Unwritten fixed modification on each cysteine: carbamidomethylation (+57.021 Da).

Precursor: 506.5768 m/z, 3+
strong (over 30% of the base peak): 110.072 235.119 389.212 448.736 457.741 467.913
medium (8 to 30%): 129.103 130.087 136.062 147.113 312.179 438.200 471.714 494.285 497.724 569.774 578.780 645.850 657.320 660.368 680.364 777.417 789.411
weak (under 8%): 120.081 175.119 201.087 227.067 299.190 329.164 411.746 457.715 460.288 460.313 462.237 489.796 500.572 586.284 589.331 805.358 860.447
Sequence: EDS(ph)QRPGAHLTVK
Estimated probability: 99%
Modified residues: phosphorylation on S3
Theoretical neutral mass: 1516.7035 Da
Share of listed intensity explained: 21%
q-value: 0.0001
Precursor neutral mass: 1516.709 Da
Order not fixed by the main ion series: E1-Q4, P6-A8, L10-V12
Annotated peaks: imm. H 110.072, y1-18 129.103, y1-17 130.087, y1 147.113, b2-18 227.067, y5^2 299.190, y8^2 411.746, y4 460.313, y9^2 489.796, prec-18^3 500.572, y12-98^2 645.850
Probable co-eluting peptide: KDDVQAAEAEANKK, 3+, precursor 506.26. Ions: y4 460.288, b5 586.284, y5 589.331, b6 657.320, y6 660.368, y7 789.411, y8 860.447

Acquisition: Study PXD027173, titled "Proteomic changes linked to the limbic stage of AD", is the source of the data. Material from Homo sapiens was analysed. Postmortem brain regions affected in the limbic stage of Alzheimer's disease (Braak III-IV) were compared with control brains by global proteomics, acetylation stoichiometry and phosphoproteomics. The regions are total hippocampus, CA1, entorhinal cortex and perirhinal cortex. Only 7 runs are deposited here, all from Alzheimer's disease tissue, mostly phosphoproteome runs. The sample: material: brain tissue, hippocampal formation; clinical group: Alzheimer's disease (Braak stage III-IV); extract: Fe(III)-IMAC phosphopeptide enrichment. Peptides were generated by digestion with trypsin. The peptide ions were fragmented by HCD; the mass spectrometer was Q Exactive HF.